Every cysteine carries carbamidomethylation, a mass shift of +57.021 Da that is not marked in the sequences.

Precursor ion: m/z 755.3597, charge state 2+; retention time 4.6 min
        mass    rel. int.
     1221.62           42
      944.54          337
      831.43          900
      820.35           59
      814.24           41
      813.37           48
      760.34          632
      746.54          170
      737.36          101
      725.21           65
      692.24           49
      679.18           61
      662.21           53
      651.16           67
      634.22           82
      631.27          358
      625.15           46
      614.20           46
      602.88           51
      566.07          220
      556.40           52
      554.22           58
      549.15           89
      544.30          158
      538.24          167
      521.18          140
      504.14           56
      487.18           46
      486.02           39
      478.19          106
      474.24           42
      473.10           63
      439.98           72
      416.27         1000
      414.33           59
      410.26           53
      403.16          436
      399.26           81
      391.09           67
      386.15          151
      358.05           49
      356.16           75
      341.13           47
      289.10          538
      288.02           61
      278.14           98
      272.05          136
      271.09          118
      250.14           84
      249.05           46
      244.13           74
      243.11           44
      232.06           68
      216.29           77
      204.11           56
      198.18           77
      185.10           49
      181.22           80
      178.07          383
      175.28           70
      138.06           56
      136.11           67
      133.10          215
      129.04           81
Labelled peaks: 133.10: a1 | 136.11: Imm-Y | 232.06: y2 | 271.09: b2-18 | 272.05: b2-17 | 289.10: b2 | 386.15: b3-17 | 399.26: y4-17 | 403.16: b3 | 416.27: y4 | 538.24: a4 | 544.30: y5 | 549.15: b4-17 | 554.22: y10(2+) | 566.07: b4 | 631.27: y6 | 662.21: b5-17 | 679.18: b5 | 746.54: p-18(2+) | 760.34: y7 | 813.37: y8-18 | 831.43: y8 | 944.54: y9 | 1221.62: y11
What it could be:
1) CQNYLAESKPSGR (near certain)
Modifications: only the fixed ones
Elemental formula: C62H100N20O22S
Mass error: +0.4 ppm
Explained intensity: 68%
Backbone bonds with an ion: 9 of 12
Neutral mass: 1508.705 Da
Order not shown by the fragments: C1-Q2, P10-S11, G12-R13

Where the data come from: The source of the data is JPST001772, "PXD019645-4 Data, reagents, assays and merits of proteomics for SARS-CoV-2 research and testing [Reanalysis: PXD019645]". Proteolysis: trypsin. Spectra were acquired on Orbitrap Fusion Lumos. Fragment tolerance: 0.5 m/z.